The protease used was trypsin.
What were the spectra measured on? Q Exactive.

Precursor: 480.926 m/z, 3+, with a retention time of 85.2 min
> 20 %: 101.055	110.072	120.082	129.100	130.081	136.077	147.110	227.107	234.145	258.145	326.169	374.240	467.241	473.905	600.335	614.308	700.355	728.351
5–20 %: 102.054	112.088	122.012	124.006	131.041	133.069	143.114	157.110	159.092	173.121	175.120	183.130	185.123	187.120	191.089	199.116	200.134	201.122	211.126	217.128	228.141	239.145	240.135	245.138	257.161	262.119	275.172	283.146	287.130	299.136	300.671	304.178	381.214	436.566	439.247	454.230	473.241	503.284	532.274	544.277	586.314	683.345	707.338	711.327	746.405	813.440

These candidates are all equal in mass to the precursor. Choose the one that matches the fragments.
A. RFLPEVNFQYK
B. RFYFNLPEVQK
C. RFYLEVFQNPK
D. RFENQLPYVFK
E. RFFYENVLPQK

B; RFYFNLPEVQK. Matched b and y ions: 1 for A, 9 for B, 2 for C, 1 for D and 3 for E.

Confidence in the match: 99%
Peak assignments: 102.054 [E immonium], 112.088 [R-NH3 immonium], 120.082 [F immonium], 136.077 [Y immonium], 257.161 [y2-H2O], 258.145 [y2-NH3], 262.119 [internal FN], 275.172 [y2], 300.671 [y5(2+)], 304.178 [b2], 326.169 [internal PEV], 374.240 [y3], 439.247 [a3], 454.230 [internal NLPE], 467.241 [b3], 503.284 [y4], 586.314 [a4], 600.335 [y5], 614.308 [b4], 700.355 [a5], 711.327 [b5-NH3], 728.351 [b5]